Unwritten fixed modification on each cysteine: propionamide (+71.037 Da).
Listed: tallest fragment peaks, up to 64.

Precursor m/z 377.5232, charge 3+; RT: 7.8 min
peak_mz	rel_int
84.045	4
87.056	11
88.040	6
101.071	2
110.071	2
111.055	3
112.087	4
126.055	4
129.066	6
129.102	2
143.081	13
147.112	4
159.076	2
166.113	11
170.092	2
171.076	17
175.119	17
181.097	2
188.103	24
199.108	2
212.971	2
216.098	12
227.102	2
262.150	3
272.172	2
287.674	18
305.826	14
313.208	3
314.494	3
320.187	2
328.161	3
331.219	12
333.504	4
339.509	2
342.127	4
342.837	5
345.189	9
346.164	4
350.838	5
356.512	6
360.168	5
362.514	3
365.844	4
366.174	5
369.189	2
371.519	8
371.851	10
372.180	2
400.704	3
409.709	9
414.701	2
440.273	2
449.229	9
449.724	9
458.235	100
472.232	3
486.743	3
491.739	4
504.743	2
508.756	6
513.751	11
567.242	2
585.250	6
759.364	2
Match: NTPEDKDRR
P(correct): 99%
Mods: none
Elemental formula: C44H75N17O18
Mass error: +0.2 ppm
Share of listed intensity explained: 68%
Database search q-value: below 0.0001
Species: Bos taurus
Order not fixed by the main ion series: K6-D7
Ion assignments:
- 458.235: y7 2+
- 188.103: a2
- 287.674: y4 2+
- 175.119: y1
- 305.826: y7 3+
- 216.098: b2
- 331.219: y2
- 87.056: a1
- 166.113: y2 2+
- 371.851: p-NH3 3+
- 409.709: y6 2+
- 449.229: y7-H2O 2+
- 449.724: y7-NH3 2+
- 345.189: y5 2+
- 371.519: p-H2O 3+
- 508.756: y8 2+
- 88.040: imm D
- 585.250: PEDKD internal
- 84.045: imm E-H2O
- 342.127: PED internal
- 112.087: imm R-NH3
- 313.208: y2-H2O
- 400.704: y6-H2O 2+
- 199.108: TP internal
- 227.102: PE internal
- 339.509: y8 3+
- 181.097: TP-H2O internal

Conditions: The sample analysed here came from Bos taurus. Recorded for this sample: strain: German Holstein; material: kidney cortex and medulla; medium: total mixed ration, 15% crude protein. The digesting enzyme was trypsin. Analysis was carried out on Q Exactive HF.